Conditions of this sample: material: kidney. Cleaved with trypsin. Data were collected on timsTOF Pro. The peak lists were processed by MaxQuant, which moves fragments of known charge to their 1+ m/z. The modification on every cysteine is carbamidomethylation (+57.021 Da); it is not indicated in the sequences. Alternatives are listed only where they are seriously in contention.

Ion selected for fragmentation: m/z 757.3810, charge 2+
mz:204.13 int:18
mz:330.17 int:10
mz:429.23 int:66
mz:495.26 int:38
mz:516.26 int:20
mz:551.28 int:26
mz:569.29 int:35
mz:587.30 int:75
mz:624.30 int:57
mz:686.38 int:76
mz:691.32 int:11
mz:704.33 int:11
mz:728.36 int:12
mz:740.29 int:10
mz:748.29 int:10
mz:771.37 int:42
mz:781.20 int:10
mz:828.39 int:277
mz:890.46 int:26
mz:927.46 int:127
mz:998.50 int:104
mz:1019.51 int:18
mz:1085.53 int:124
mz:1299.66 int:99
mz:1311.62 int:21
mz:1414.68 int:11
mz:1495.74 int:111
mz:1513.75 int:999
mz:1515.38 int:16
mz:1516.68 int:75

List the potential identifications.
VDK[hydroxyisobutyryl]SAVGFEYQGK (confidence 0.90)

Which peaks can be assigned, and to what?
204.13 y2; 429.23 b3; 495.26 y4; 516.26 b4; 569.29 b5-H2O; 587.30 b5; 624.30 y5; 686.38 b6; 771.37 y6; 828.39 y7; 890.46 b8; 927.46 y8; 998.50 y9; 1019.51 b9; 1085.53 y10; 1299.66 y11; 1414.68 y12; 1513.75 prec

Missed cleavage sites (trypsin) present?
There are none.